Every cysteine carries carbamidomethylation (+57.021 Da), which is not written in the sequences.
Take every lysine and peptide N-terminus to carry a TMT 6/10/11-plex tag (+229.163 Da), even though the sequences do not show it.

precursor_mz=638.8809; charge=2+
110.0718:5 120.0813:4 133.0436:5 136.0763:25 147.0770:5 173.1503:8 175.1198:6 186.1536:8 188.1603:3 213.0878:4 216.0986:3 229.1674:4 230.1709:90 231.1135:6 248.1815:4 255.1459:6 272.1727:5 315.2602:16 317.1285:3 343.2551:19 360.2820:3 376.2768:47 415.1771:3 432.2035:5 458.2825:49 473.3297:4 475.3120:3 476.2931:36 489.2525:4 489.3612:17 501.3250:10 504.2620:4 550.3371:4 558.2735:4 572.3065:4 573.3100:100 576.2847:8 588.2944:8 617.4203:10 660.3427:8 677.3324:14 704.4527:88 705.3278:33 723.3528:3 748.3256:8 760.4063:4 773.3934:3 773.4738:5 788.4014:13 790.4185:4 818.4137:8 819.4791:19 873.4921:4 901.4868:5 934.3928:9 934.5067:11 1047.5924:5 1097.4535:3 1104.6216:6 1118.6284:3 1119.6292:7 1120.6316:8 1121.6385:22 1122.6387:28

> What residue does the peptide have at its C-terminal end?
It is lysine (K).

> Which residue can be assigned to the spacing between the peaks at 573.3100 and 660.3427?
For a gap of 87.0327, the match is serine (S), with residue mass 87.0320.

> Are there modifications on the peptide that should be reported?
Yes. Reportable: deamidation on N2 and deamidation on N3.

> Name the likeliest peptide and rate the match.
LN(+0.98)N(+0.98)SQIK, confident, 99%

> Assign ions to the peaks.
376.2768: y1, 489.3612: y2, 617.4203: y3, 704.4527: y4, 819.4791: y5, 934.5067: y6, 343.2551: b1, 458.2825: b2, 573.3100: b3, 660.3427: b4, 788.4014: b5, 901.4868: b6, 315.2602: a1, 760.4063: a5, 873.4921: a6, 216.0986: int SQ, 230.1709: cleaved tag

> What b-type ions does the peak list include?
b1, b2, b3, b4, b5 and b6.

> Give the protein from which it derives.
Lysosome-associated membrane glycoprotein 2 (Lamp2, P17047), residues 279 to 285.

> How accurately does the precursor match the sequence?
m/z (calc) = 638.8793; error = +2.5 ppm.